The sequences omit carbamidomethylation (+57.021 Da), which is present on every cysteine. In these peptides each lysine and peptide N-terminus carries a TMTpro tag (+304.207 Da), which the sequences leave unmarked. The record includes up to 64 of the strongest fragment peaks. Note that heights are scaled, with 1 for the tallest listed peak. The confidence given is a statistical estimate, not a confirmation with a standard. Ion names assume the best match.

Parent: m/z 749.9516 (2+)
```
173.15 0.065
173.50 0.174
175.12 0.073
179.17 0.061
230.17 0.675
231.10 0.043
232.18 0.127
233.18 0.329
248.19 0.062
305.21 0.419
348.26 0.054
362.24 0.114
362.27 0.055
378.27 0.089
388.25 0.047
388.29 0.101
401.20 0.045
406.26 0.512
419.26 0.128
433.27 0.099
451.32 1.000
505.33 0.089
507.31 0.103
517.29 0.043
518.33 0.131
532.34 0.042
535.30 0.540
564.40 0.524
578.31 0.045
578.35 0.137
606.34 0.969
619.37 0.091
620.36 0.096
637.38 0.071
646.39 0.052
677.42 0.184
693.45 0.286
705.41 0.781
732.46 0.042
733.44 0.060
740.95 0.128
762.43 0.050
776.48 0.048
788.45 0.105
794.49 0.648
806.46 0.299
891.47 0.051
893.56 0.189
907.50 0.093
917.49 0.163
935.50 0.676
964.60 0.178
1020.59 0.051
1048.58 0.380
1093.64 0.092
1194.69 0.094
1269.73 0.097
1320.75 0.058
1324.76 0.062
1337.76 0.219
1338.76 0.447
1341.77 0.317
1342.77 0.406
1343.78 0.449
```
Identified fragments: {"y1 +K": 451.32, "y2 +I": 564.40, "y3 +E": 693.45, "y4 +T": 794.49, "y5 +V": 893.56, "y6 +A": 964.60, "y7 +E": 1093.64, "b1 +T": 406.26, "b2 +E": 535.30, "b3 +A": 606.34, "b4 +V": 705.41, "b5 +T": 806.46, "b6 +E": 935.50, "b7 +I": 1048.58, "y4-H2O": 776.48, "b2-H2O": 517.29, "b5-H2O": 788.45, "b6-H2O": 917.49, "a1": 378.27, "a2": 507.31, "a3": 578.35, "a4": 677.42, "a6": 907.50, "a7": 1020.59, "parent-H2O²⁺": 740.95, "int. TE": 231.10, "int. EAVT": 401.20, "intact tag": 305.21}
Best candidate: TEAVTEIK
Certainty: 99%
Alternatives: n/a
Mods: only the fixed ones
Elemental formula: C54[13C]14H117N11[15N]4O21
Monoisotopic mass: 1497.8900 Da
Share of listed intensity explained: 63%
Bonds covered: 7 of 7
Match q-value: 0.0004

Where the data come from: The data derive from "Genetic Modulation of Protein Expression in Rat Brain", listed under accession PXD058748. Sample organism: Rattus norvegicus. Conditions of this sample: material: whole brain. Digestion enzyme: trypsin. Peptides were fragmented with HCD and the spectra were recorded on Orbitrap Fusion.